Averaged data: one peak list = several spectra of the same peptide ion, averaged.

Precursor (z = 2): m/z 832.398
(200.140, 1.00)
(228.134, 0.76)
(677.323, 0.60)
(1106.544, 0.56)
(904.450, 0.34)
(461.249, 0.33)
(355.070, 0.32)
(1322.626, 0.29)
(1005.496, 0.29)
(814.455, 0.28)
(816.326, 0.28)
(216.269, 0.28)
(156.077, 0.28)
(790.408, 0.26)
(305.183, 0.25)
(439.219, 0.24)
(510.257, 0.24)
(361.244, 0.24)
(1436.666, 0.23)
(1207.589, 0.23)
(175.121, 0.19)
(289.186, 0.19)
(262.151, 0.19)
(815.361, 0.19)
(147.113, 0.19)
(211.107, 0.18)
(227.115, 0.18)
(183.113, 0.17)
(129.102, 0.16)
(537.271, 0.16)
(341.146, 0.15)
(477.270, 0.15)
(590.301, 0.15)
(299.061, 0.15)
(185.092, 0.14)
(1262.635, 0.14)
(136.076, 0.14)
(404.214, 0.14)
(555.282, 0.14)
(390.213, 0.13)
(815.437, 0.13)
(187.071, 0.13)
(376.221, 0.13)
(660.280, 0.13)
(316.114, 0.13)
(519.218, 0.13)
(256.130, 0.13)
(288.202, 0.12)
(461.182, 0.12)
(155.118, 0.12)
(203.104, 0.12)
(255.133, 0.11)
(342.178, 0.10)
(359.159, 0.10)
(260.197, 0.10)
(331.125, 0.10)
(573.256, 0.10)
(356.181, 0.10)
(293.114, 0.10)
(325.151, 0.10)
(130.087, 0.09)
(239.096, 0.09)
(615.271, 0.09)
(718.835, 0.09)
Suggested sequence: NLNN[Deamidated]TTTNLSEAQSR
Confidence: 99%
PTMs: deamidation on N4 | Chemical formula: C65H110N22O29 | Calculated mass: 1662.7809 Da | Intensity explained: 48% | Backbone bonds with an ion: 12 of 14 | From protein: Flagellin (fliC, P04949) | Location: 441-455
Peak annotations:
175.121: y1 +R
262.151: y2 +S
390.213: y3 +Q
461.249: y4 +A
677.323: y6 +SE
790.408: y7 +L
904.450: y8 +N
1005.496: y9 +T
1106.544: y10 +T
1207.589: y11 +T
1322.626: y12 +N[Deamidated]
1436.666: y13 +N
718.835: y13++
228.134: b2 +NL
342.178: b3 +N
573.256: y5-NH3
211.107: b2-NH3
325.151: b3-NH3
200.140: a2
185.092: int. TT-H2O
203.104: int. TT
331.125: int. NN[Deamidated]T

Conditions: The sample analysed here came from Escherichia coli. Fragmentation | HCD.